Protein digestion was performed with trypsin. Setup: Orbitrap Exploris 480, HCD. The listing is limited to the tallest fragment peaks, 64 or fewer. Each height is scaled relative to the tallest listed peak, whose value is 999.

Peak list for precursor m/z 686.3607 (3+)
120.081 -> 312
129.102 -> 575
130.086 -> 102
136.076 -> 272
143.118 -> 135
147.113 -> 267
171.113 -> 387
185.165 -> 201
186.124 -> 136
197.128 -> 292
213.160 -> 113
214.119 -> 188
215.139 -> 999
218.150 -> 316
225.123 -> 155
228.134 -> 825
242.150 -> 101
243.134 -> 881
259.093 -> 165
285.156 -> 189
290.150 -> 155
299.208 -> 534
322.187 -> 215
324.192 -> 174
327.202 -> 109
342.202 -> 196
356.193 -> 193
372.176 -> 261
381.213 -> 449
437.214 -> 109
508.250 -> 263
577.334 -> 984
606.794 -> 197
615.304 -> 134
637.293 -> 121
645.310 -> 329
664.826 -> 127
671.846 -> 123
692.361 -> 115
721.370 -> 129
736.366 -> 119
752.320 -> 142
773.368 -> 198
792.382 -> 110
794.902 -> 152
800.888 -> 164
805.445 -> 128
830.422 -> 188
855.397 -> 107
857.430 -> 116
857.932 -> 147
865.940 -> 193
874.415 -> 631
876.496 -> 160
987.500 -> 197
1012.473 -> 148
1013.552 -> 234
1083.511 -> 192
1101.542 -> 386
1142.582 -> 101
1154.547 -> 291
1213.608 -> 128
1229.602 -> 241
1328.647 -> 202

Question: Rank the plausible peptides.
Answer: LGGVAAFIDAEHALDPVYAK
Match probability: 0.99
Other candidates: none

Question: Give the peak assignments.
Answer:
ion	m/z
y1	147.113
y2	218.150
y3	381.213
y5	577.334
y6	692.361
y7	805.445
y10	1142.582
y12	1328.647
y12++	664.826
y13++	721.370
y14++	794.902
y15++	830.422
y16++	865.940
b2	171.113
b3	228.134
b4	327.202
y1-H2O	129.102
y1-NH3	130.086
y16-NH3++	857.430
a2	143.118
a4	299.208
internal-GGV	214.119
internal-VAA	242.150
internal-GGVA	285.156
internal-AAF	290.150
internal-HAL	322.187
internal-HALD	437.214
immonium F	120.081
immonium Y	136.076
y16-NH3++ 13C	857.932

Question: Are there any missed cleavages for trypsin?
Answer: None were missed.